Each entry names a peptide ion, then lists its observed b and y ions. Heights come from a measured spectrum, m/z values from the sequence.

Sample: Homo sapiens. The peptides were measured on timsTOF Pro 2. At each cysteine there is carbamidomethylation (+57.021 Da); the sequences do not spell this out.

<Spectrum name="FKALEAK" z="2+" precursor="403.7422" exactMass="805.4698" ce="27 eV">
<masses>218.150 276.171 347.193 347.208 460.277 460.292 531.314 589.334 659.409</masses>
<heights>10 33 30 20 25 42 100 25 68</heights>
<ion>"y2" "b2" "y3" "b3" "y4" "b4" "y5" "b5" "y6"</ion>
</Spectrum>

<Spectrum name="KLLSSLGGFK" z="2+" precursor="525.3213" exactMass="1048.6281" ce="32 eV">
<masses>294.181 351.203 355.270 408.224 521.308 608.340 695.372 756.461 808.456 903.530 921.540</masses>
<heights>45 90 24 70 100 65 89 11 42 66 43</heights>
<ion>"y2" "y3" "b3" "y4" "y5" "y6" "y7" "b8" "y8" "b9" "y9"</ion>
</Spectrum>

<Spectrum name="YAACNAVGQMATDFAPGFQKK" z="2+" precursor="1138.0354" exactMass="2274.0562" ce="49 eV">
<masses>275.208 580.218 651.255 704.409 775.446 807.345 922.515 1066.444 1209.626 1340.667 1353.556 1525.747 1624.815</masses>
<heights>71 64 36 15 29 100 64 50 32 83 14 17 14</heights>
<ion>"y2" "b5" "b6" "y6" "y7" "b8" "y8" "b10" "y11" "y12" "b13" "y14" "y15"</ion>
</Spectrum>

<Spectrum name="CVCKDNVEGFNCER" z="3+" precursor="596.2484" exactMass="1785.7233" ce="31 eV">
<masses>420.137 464.192 578.235 725.304 777.302 782.325 911.368 1062.434 1239.506</masses>
<heights>29 68 100 69 15 41 59 31 15</heights>
<ion>"b3" "y3" "y4" "y5" "b6" "y6" "y7" "b9" "y10"</ion>
</Spectrum>

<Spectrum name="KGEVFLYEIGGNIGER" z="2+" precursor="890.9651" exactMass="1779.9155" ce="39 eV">
<masses>361.183 414.235 561.303 645.331 674.387 702.353 815.437 944.480 1079.577 1107.543 1220.627 1367.695</masses>
<heights>19 14 59 36 46 81 87 14 61 84 14 100</heights>
<ion>"y3" "b4" "b5" "y6" "b6" "y7" "y8" "y9" "b9" "y10" "y11" "y12"</ion>
</Spectrum>

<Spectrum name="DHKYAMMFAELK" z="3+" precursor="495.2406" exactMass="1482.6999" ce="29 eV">
<masses>253.093 260.197 389.239 460.277 544.251 607.345 615.289 738.385</masses>
<heights>42 26 39 100 12 64 24 30</heights>
<ion>"b2" "y2" "y3" "y4" "b4" "y5" "b5" "y6"</ion>
</Spectrum>